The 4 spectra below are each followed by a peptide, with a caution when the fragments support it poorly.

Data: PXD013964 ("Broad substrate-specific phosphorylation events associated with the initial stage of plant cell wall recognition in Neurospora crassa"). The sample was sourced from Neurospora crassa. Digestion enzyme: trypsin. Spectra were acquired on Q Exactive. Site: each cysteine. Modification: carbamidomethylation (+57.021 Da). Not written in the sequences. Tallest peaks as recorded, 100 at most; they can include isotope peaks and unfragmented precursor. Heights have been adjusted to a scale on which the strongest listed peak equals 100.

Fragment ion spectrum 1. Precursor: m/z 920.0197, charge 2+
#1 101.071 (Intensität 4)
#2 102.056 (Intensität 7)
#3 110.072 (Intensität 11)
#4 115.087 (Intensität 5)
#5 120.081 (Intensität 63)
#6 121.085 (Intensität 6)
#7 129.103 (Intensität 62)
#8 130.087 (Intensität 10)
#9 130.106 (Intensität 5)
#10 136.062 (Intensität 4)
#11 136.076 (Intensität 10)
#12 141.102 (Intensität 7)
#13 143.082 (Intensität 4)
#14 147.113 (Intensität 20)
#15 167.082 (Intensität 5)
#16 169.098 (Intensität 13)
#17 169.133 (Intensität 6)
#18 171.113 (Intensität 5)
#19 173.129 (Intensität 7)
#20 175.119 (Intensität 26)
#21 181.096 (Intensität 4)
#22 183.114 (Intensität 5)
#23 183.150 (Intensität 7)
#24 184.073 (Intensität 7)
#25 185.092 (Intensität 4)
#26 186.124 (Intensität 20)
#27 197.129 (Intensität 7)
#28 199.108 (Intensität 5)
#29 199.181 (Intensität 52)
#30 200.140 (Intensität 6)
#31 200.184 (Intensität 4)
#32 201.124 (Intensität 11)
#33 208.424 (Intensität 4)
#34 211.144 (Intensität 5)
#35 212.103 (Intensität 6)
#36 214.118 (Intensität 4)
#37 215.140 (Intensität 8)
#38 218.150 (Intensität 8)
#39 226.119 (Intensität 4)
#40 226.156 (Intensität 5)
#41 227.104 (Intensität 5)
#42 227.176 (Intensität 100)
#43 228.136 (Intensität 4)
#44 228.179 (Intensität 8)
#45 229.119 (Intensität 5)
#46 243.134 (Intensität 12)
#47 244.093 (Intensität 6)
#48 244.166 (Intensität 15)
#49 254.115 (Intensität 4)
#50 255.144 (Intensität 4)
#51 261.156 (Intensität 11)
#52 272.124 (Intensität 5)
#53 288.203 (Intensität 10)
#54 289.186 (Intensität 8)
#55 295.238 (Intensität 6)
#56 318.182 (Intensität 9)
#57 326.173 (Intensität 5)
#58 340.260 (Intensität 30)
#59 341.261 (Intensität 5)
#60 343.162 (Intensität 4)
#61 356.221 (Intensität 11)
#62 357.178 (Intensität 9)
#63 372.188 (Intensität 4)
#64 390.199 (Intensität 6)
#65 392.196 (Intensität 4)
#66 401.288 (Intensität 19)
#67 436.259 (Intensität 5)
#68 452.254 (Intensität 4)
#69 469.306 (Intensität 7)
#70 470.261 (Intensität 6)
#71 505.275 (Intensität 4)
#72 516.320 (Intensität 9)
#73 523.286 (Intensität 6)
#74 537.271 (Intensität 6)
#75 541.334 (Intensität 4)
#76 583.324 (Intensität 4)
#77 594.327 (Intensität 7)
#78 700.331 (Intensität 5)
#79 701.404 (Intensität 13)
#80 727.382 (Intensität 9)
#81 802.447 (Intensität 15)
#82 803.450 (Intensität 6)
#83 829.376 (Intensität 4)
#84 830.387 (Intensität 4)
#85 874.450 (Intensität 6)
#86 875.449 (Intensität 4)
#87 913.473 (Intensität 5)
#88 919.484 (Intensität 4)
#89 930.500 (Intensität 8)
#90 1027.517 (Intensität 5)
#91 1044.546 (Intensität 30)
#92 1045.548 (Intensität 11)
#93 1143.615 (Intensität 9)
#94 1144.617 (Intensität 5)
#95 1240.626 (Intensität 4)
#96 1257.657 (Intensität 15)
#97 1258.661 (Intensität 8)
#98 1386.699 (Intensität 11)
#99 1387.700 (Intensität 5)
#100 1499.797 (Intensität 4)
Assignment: ILLLENVNQTGQDILR - very strong
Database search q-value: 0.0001
Protein: 2-oxoglutarate reductase (NCU01439, Q7RWH3)
Protein's organism: Neurospora crassa
Order taken from the database: G11-Q12
Annotation:
b2 227.176
a2 199.181
y9 1044.546
b3 340.260
y1 175.119
y3 401.288
y11 1257.657
y7 802.447
y6 701.404
y9 isotope 1045.548
int LLE 356.221
y12 1386.699
y2 288.203
int LEN 357.178
y4 516.320
y10 1143.615
b2 isotope 228.179
y8 930.500
y11 isotope 1258.661
imm(E) 102.056
int LLLE 469.306
int LLEN 470.261
y7 isotope 803.450
y9-NH3 1027.517
y8-NH3 913.473
y12 isotope 1387.700
b3 isotope 341.261
y10 isotope 1144.617
y13 1499.797
imm(Q) 101.071
a2 isotope 200.184
y11-NH3 1240.626
int ENV 343.162

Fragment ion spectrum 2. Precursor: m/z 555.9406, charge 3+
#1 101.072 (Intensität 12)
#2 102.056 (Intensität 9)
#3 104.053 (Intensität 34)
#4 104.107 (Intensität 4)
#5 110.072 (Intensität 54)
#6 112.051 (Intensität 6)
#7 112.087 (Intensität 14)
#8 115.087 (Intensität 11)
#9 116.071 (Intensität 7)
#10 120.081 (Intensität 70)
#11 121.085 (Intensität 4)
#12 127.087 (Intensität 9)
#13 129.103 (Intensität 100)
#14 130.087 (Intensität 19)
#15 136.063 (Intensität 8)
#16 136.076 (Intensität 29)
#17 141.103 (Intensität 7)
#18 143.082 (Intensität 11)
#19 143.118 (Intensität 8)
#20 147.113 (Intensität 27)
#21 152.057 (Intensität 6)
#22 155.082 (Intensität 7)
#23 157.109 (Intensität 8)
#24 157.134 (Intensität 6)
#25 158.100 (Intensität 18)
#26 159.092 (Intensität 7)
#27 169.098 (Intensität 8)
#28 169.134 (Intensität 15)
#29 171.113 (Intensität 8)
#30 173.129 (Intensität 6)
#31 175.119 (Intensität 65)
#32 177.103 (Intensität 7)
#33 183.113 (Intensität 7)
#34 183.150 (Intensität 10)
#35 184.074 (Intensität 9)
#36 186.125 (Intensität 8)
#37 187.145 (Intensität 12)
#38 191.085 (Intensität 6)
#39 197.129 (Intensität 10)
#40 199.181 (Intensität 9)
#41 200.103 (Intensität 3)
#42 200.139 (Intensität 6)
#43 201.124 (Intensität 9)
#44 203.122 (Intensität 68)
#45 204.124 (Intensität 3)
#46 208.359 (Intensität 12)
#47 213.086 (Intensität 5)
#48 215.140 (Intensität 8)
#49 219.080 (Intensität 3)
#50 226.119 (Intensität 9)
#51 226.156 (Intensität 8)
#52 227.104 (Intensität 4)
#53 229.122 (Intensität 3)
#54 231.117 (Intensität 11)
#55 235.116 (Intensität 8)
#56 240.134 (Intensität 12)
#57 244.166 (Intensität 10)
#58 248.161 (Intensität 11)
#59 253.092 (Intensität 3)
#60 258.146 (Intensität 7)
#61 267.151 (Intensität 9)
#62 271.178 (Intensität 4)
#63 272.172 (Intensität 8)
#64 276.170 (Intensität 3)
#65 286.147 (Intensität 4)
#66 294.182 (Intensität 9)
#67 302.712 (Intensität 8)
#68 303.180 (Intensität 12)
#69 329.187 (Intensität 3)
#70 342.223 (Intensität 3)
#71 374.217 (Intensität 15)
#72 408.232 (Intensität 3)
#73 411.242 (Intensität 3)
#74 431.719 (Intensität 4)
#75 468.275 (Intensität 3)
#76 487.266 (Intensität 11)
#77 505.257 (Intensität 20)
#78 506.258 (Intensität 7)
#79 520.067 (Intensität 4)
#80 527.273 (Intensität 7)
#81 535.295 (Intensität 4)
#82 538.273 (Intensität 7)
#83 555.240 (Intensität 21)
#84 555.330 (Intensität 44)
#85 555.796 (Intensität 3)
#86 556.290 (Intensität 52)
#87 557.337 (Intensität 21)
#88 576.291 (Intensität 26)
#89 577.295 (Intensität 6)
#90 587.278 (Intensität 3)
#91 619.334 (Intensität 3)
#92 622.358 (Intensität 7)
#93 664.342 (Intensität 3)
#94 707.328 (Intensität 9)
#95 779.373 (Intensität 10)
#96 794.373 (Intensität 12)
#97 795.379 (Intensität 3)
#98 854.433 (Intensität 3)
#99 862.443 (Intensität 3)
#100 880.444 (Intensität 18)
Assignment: AKDGAGSATLSMAMAGAR - very strong
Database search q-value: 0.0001
Protein: Malate dehydrogenase (tca-15, Q7S1D6)
Protein's organism: Neurospora crassa
Order taken from the database: A1-K2, D3-S7, A8-L10, G16-A17
Annotation:
y1 175.119
imm(M) 104.053
y6 576.291
y5 505.257
y4 374.217
imm(R-NH3) 112.087
y8 794.373
y3 303.180
y7 707.328
y1-H2O 157.109
y5 isotope 506.258
b2-NH3 183.113
y6 isotope 577.295
b2 200.139
y3-NH3 286.147
y8 isotope 795.379
b7 587.278
b10-H2O 854.433

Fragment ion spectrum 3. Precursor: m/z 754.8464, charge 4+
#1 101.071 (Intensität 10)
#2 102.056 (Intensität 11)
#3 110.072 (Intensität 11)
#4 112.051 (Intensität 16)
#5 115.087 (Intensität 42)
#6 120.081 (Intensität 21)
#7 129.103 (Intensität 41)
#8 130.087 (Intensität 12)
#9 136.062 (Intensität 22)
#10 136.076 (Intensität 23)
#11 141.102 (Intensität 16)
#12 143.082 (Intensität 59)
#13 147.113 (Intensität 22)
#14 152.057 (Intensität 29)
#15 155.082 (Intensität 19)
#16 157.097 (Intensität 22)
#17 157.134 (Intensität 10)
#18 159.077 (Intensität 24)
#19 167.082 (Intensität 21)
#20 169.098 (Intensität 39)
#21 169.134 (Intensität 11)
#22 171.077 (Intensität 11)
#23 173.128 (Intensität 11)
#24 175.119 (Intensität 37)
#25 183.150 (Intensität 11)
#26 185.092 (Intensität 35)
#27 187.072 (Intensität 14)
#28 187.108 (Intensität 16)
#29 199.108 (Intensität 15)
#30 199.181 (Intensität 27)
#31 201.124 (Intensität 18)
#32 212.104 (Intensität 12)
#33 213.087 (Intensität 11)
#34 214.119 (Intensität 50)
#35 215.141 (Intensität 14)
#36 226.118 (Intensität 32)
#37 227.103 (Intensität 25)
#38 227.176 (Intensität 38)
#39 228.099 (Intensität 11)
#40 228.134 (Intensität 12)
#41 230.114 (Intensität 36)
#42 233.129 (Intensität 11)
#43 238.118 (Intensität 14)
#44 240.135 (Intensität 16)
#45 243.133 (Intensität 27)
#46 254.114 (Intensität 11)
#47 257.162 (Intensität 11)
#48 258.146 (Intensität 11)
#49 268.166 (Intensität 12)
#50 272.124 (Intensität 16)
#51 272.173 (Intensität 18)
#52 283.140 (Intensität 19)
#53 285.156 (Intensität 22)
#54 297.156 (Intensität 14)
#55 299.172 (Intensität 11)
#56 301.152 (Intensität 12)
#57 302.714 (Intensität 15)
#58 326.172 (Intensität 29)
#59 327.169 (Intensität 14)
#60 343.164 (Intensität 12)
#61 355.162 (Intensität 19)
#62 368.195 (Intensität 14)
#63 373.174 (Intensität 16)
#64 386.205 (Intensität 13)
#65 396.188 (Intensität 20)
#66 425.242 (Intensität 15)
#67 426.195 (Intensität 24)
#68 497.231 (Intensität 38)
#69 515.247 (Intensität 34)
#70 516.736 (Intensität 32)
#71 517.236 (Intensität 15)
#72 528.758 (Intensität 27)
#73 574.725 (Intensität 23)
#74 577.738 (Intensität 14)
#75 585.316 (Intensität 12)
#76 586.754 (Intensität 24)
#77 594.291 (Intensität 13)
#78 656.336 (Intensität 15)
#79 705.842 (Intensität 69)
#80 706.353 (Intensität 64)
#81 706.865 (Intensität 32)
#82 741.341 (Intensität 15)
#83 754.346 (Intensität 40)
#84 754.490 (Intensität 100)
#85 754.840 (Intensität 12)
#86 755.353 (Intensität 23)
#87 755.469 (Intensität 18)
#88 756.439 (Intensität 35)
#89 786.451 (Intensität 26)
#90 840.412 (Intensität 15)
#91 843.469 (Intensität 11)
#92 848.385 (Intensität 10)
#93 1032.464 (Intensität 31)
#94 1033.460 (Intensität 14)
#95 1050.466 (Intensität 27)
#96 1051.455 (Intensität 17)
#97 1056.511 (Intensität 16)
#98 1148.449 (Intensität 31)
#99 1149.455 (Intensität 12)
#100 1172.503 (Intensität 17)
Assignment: AAAATEPEVVSTGVDAVSAAAPSSSSS[Phospho]SSSQK - very weak; AAAATEPEVVSTGVDAVSAAAPSSSSSS[Phospho]SSQK - very weak; AAAATEPEVVSTGVDAVSAAAPSSSS[Phospho]SSSSQK - very weak; AAAATEPEVVSTGVDAVSAAAPSSSSSSS[Phospho]SQK - very weak
Annotation, assuming the first:
b2 143.082
b3 214.119
a2 115.087
y1-H2O 129.103
b6-H2O 497.231
int SAA 230.114
b6 515.247
y11 1148.449
int PEV 326.172
y11-H3PO4 1050.466
y11++ 574.725
y1 147.113
b4 285.156
int AAP 240.135
int AATE 373.174
int GVD 272.124
b9 840.412
b8 741.341
int PEVV 425.242
b5-H2O 368.195
int AAPS 327.169
b5 386.205
b7-H2O 594.291
y1-NH3 130.087
y11 isotope 1149.455
int GVDA 343.164
int SAA-H2O 212.104
int SAAA 301.152
imm(E) 102.056
y2-H2O 257.162
y2-NH3 258.146
imm(Q) 101.071

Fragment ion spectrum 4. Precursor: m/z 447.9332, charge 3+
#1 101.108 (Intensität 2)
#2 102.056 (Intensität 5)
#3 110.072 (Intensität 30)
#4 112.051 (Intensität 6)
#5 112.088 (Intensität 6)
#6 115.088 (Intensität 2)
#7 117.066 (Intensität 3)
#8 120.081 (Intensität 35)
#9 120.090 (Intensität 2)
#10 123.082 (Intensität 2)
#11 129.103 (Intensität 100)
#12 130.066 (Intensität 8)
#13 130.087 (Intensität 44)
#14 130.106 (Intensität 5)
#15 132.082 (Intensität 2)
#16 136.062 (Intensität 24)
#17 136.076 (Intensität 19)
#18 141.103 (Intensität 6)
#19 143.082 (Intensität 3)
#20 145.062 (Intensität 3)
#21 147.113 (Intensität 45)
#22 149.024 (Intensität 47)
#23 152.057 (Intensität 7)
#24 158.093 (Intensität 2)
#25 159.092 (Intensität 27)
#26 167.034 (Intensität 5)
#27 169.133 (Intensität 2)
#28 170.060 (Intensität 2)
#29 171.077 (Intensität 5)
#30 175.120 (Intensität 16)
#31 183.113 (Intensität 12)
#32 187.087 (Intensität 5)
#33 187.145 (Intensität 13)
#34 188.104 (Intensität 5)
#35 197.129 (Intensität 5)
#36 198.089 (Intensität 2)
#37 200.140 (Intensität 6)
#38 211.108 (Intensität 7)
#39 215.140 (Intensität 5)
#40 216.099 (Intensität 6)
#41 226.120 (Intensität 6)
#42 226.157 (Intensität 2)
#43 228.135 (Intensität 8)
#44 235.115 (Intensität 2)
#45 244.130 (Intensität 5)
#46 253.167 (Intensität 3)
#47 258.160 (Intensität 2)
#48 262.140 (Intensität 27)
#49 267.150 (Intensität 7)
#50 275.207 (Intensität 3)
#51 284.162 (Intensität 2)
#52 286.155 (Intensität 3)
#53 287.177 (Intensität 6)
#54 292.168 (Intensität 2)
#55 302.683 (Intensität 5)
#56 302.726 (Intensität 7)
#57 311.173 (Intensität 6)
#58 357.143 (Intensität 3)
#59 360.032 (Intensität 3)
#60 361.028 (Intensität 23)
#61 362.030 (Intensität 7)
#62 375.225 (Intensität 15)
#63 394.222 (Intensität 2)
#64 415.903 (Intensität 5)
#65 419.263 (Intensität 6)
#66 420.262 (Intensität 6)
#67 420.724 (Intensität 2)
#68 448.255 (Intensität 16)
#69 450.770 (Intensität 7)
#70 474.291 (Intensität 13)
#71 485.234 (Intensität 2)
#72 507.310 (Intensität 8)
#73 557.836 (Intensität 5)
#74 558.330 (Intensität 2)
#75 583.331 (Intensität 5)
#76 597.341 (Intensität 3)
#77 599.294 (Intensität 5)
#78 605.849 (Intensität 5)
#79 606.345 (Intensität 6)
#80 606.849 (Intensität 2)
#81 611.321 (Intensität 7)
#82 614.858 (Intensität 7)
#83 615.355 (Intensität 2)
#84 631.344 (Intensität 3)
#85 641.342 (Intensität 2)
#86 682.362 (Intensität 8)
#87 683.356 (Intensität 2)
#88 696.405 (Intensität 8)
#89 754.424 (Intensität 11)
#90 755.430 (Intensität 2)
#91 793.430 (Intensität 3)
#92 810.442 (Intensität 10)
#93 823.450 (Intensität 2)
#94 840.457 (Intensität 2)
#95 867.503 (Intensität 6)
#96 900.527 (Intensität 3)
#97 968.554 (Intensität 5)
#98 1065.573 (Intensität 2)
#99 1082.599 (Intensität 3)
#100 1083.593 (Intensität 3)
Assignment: INTLIRPDGSKK - very strong
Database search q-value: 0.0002
Protein: 60S ribosomal protein L25 (NCU06226, Q7SBS9)
Protein's organism: Neurospora crassa
Order taken from the database: P7-D8, G9-S10
Annotation:
y1-H2O 129.103
y1 147.113
y1-NH3 130.087
b2 228.135
y9++ 507.310
b2-NH3 211.108
y11++ 614.858
y8++ 450.770
y4 419.263
imm(R-NH3) 112.088
b3-H2O 311.173
a2 200.140
y11-NH3++ 606.345
y1-H2O isotope 130.106
y10++ 557.836
y11-H2O++ 605.849
y6 631.344
y8 900.527
y2 275.207
int PDGS 357.143
int PDGSK 485.234
y11-NH3++ isotope 606.849
y11++ isotope 615.355
imm(K) 101.108
y7++ 394.222